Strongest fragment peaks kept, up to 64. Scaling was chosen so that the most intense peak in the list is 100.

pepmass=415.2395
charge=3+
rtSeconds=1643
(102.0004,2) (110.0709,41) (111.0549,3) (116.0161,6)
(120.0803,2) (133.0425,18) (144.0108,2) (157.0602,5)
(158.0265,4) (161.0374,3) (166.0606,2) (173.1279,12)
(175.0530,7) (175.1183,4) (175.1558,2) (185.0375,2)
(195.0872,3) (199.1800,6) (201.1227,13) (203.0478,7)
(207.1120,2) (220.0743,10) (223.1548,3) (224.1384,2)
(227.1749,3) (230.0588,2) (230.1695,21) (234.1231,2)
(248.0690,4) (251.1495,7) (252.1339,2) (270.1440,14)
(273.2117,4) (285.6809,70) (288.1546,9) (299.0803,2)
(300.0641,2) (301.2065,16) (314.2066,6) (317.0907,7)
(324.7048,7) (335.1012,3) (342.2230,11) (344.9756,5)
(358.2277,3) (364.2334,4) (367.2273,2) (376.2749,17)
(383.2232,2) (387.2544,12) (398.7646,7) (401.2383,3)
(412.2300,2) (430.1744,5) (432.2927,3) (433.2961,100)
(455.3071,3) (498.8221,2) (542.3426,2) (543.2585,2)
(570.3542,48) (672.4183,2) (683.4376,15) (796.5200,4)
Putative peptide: C[Carbamidomethyl]SSILLHGK[TMT6plex], probability 99%
Calculated mass: 1242.6957 Da
Matched intensity: 80%
Backbone bonds with an ion: 8 of 8
Organism: Felis catus
Order not fixed by the main ion series: none
Annotation: 110.0709 [Imm-H]; 133.0425 [a1]; 173.1279 [int. SI-CO]; 195.0872 [int. HG]; 199.1800 [int. IL-CO]; 201.1227 [int. SI]; 220.0743 [a2]; 223.1548 [int. LH-CO]; 227.1749 [int. IL]; 230.0588 [b2-H2O]; 230.1695 [whole tag]; 248.0690 [b2]; 251.1495 [int. LH]; 270.1440 [int. SSI-H2O]; 285.6809 [y3^2]; 288.1546 [int. SSI]; 314.2066 [int. SIL]; 317.0907 [b3-H2O]; 335.1012 [b3]; 342.2230 [y4^2]; 364.2334 [int. LLH]; 376.2749 [y1]; 398.7646 [y5^2]; 401.2383 [int. SSIL]; 430.1744 [b4-H2O]; 433.2961 [y2]; 455.3071 [y6^2]; 498.8221 [y7^2]; 542.3426 [y8^2]; 543.2585 [b5-H2O]; 570.3542 [y3]; 683.4376 [y4]; 796.5200 [y5]

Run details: The origin of the sample is Felis catus. Conditions of this sample: material: kidney cortex. Proteolysis was carried out with trypsin. The peptides were measured on Orbitrap Fusion Lumos.